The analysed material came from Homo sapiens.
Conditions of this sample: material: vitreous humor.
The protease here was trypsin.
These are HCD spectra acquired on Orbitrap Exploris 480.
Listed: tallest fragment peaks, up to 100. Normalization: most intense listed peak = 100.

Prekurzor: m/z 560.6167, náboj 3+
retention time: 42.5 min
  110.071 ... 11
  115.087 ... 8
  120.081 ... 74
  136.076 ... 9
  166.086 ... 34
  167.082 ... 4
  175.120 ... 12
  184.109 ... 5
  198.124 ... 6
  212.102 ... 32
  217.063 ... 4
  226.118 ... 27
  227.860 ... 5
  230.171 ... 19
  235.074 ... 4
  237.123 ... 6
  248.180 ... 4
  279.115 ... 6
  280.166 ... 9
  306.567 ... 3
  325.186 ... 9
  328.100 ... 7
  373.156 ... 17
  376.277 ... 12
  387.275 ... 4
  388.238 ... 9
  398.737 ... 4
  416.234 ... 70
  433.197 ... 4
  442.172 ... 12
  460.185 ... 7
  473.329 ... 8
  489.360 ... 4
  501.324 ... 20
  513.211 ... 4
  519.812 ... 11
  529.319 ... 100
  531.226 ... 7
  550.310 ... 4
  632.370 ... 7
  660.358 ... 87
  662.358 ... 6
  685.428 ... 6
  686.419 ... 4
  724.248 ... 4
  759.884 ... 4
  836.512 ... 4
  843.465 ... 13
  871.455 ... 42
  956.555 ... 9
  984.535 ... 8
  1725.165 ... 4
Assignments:
- 166.086: y1+ +F
- 237.123: y2+ +A
- 416.234: b2+ +(tmt)-GE
- 529.319: b3+ +I
- 660.358: b4+ +M
- 871.455: b6+ +PN
- 984.535: b7+ +I
- 388.238: a2+
- 501.324: a3+
- 184.109: PN-CO internal
- 198.124: PQ-CO internal
- 212.102: PN internal
- 217.063: M(ox)S-H2O internal
- 226.118: PQ internal
- 235.074: M(ox)S internal
- 325.186: PNI internal
- 373.156: PQM(ox) internal
- 460.185: PQM(ox)S internal
- 531.226: PQM(ox)SA internal
- 120.081: imm F
- 230.171: whole tag
Best candidate: (tmt)-GEIMPNIPQM(ox)SAF
Confidence in the match: leaning
Lower-ranked matches: (tmt)-GEIMPNIP(ox)QMSAF, doubtful
Precursor neutral mass: 1678.828 Da